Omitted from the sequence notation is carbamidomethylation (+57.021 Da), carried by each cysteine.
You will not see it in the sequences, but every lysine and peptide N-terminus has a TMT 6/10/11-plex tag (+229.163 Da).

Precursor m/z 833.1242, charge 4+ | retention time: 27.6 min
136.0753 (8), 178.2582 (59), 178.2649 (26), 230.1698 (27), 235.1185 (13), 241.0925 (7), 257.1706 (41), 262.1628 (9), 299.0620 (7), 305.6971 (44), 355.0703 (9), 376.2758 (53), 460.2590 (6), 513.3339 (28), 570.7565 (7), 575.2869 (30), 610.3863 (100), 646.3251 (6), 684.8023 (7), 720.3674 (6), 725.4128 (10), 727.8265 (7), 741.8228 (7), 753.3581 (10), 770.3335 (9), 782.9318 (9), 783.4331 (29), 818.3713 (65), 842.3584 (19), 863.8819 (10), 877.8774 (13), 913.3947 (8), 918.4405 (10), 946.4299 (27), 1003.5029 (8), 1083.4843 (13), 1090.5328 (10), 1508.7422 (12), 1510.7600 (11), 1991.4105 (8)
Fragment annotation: 376.2758 = y1 +K | 513.3339 = y2 +H | 257.1706 = y2^2 | 610.3863 = y3 +P | 305.6971 = y3^2 | 725.4128 = y4 +D | 1003.5029 = y6 +YD | 1090.5328 = y7 +S | 460.2590 = b2 +TE | 575.2869 = b3 +N(+0.98) | 646.3251 = b4 +A | 818.3713 = b6 +GD | 946.4299 = b7 +Q | 1083.4843 = b8 +H | 570.7565 = b9^2 +G | 684.8023 = b13^2 | 741.8228 = b15^2 +GG | 770.3335 = b16^2 +G | 842.3584 = b18^2 +SG | 877.8774 = b19^2 +A | 913.3947 = b20^2 +A | 918.4405 = a7 | 235.1185 = internal-PH | 136.0753 = immonium Y | 230.1698 = tag ion
Peptide candidates: {"TEN(+0.98)AGDQHGGGGGGGGSGAAGGGGGESYDDPHK": 0.99}
Elemental formula: C128[13C]8H203N41[15N]2O55
Monoisotopic mass: 3328.4619 Da
Error: +1.7 ppm
Explained intensity: 72%
Bonds covered: 19 of 32
Source protein: Heterogeneous nuclear ribonucleoprotein L (Hnrnpl, A0A8C2L885)
Position in protein: 63-95

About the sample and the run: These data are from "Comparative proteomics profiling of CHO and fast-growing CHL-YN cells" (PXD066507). The sample material stems from Cricetulus griseus. Experimental condition: tmt channels: CHO-K1-IgG cells, CHL-YN-IgG cells, lung tissue (triplicates); fraction: 23. The proteins underwent trypsin digestion. Run on Orbitrap Fusion Lumos, fragmented with HCD.